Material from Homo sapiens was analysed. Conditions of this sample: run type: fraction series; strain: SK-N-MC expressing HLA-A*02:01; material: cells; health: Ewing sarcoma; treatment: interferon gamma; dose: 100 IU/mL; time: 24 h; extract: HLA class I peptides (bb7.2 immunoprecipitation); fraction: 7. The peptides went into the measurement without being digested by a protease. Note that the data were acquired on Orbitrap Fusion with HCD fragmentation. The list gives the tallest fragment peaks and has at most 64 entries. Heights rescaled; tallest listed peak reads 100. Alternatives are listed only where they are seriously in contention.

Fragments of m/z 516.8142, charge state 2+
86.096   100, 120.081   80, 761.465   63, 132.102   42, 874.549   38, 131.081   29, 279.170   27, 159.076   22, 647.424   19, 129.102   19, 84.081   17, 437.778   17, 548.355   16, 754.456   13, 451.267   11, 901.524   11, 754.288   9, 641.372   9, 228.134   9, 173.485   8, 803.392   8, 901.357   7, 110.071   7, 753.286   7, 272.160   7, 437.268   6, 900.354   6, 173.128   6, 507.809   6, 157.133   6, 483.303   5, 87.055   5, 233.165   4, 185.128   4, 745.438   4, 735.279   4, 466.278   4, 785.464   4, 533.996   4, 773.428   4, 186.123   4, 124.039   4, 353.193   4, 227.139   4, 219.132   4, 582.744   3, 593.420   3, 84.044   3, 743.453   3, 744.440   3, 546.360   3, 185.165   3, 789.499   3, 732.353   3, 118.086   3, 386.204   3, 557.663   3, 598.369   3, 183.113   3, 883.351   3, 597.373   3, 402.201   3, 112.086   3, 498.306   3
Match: SALNVRLFL [0.99]
PTMs: none
Chemical formula: C48H81N13O12
Calculated mass: 1031.6128 Da
Matched intensity: 74%
Cleavages seen: 7 of 8
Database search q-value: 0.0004
Taxon: Homo sapiens
Interpreted peaks: L/I immonium (86.096); N immonium (87.055); R-NH3 immonium (112.086); F immonium (120.081); a2 (131.081); y1 (132.102); int AL-CO (157.133); b2 (159.076); int AL (185.128); int LN (228.134); b3 (272.160); y2 (279.170); b4 (386.204); y7^2 (437.778); b8^2 (451.267); int LNVR (483.303); precursor-H2O^2 (507.809); y4 (548.355); b6 (641.372); y5 (647.424); y6-NH3 (744.440); b7 (754.456); y6 (761.465); y7 (874.549); b8 (901.524)